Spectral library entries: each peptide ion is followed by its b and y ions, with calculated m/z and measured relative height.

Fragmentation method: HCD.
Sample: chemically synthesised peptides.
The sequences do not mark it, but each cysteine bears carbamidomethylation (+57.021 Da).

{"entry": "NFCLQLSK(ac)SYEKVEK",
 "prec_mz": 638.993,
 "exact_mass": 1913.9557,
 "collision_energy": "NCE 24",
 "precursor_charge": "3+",
 "moz": [147.113,262.119,276.155,422.149,570.301,626.843,690.872,747.414,827.429,882.457,900.964,1139.594,1252.678],
 "intensity": [10,110,10,50,60,70,150,350,999,40,70,10,10],
 "ann": ["y1","b2","y2","b3","y9^2+","y10^2+","y11^2+","y12^2+","y13^2+","y7","y14^2+","y9","y10"]}

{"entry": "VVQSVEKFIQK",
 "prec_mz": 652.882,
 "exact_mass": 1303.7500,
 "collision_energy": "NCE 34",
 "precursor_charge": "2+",
 "moz": [147.113,199.144,275.171,327.203,388.255,414.235,446.269,489.785,513.303,535.324,553.814,603.348,642.346,663.419,770.441,792.461,891.530,917.509,978.562,1030.593,1106.620,1158.652,1205.689],
 "intensity": [330,559,270,260,210,140,30,110,30,440,330,280,60,360,40,500,320,200,999,110,460,20,60],
 "ann": ["y1","b2","y2","b3","y3","b4","y7^2+","y8^2+","b5","y4","y9^2+","y10^2+","b6","y5","b7","y6","y7","b8","y8","b9","y9","b10","y10"]}

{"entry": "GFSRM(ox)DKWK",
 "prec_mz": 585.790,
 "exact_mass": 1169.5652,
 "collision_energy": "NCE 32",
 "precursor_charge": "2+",
 "moz": [147.113,205.097,333.192,419.697,448.230,461.287,483.745,512.737,576.314,710.293,838.388,966.483,1024.467],
 "intensity": [866,133,999,102,102,428,51,805,122,591,744,51,367],
 "ann": ["y1","b2","y2","b7^2+","b4","y3","y7^2+","b8^2+","y4","b6","b7","y7","b8"]}

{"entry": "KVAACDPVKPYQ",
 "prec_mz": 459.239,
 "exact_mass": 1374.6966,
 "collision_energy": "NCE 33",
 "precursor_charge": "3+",
 "moz": [147.076,228.171,265.641,299.208,310.140,323.155,366.208,370.245,371.681,407.193,485.263,530.276,533.789,535.287,615.321,634.356,645.302,731.409,742.355,841.424,846.436,969.519],
 "intensity": [999,141,42,211,113,28,591,394,28,549,28,183,127,324,70,141,549,281,42,155,28,56],
 "ann": ["y1","b2","b5^2+","b3","y2","b6^2+","y6^2+","b4","b7^2+","y3","b9^2+","b5","b10^2+","y4","b11^2+","y5","b6","y6","b7","b8","y7","b9"]}

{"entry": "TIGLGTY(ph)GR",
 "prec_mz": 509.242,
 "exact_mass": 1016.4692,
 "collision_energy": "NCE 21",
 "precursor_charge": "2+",
 "moz": [215.139,272.160,373.665,385.245,402.176,442.266,458.718,475.170,576.218,633.239,746.323,786.343,803.345],
 "intensity": [380,150,10,100,130,10,50,30,60,460,70,10,999],
 "ann": ["b2","b3","y6^2+","b4","y7^2+","b5","y8^2+","y3","y4","y5","y6","b7","y7"]}